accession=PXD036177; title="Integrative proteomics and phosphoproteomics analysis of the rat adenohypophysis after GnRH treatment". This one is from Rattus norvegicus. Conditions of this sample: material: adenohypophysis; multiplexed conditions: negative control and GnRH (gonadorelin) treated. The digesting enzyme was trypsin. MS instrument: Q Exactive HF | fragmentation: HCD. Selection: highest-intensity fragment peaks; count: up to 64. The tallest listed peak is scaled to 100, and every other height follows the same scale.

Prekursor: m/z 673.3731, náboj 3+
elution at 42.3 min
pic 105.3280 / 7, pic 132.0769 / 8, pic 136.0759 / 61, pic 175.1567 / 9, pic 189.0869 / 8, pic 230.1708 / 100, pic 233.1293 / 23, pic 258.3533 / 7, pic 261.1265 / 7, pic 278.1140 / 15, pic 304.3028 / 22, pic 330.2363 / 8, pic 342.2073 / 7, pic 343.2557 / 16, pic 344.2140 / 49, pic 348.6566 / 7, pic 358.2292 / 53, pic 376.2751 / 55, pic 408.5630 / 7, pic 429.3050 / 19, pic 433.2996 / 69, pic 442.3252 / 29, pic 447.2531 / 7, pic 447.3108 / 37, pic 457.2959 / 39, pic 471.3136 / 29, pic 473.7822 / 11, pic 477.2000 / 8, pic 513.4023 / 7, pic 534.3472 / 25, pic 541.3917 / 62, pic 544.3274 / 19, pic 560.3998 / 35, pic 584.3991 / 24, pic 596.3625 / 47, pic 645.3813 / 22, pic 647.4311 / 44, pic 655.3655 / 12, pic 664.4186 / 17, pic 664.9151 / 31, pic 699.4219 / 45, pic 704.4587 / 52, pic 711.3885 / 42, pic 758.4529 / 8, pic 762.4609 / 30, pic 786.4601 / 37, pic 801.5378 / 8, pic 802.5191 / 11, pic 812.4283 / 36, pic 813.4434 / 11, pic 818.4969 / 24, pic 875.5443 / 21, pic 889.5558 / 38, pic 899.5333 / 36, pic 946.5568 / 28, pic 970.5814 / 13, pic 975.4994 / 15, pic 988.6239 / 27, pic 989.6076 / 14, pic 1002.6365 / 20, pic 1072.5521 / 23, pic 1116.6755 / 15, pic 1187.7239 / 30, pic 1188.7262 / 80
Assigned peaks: y1 at 376.2751 | y2 at 433.2996 | y3 at 596.3625 | y4 at 711.3885 | y5 at 812.4283 | y6 at 975.4994 | y7 at 1072.5521 | b1 at 343.2557 | b2 at 442.3252 | b3 at 541.3917 | b4 at 704.4587 | b5 at 818.4969 | b6 at 946.5568 | a3 at 513.4023 | int PYTD at 477.2000 | imm Y at 136.0759 | cleaved tag at 230.1708
Best candidate: (+229.16)-IVVYNQPYTDYGK(+229.16)
Confidence in the match: confident, 99%
Monoisotopic mass: 2017.0926 Da
Mass error: +2.4 ppm
Intensity explained: 39%
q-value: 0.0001
Measured neutral mass: 2017.097 Da
Likely co-fragmented peptide: (+229.16)-QLIDITGK(+229.16), charge 2, m/z 673.43; its peaks: b2 at 471.3136 | y3 at 534.3472 | b3 at 584.3991 | y4 at 647.4311 | b4 at 699.4219 | y5 at 762.4609 | y6 at 875.5443 | b7 at 970.5814 | y7 at 988.6239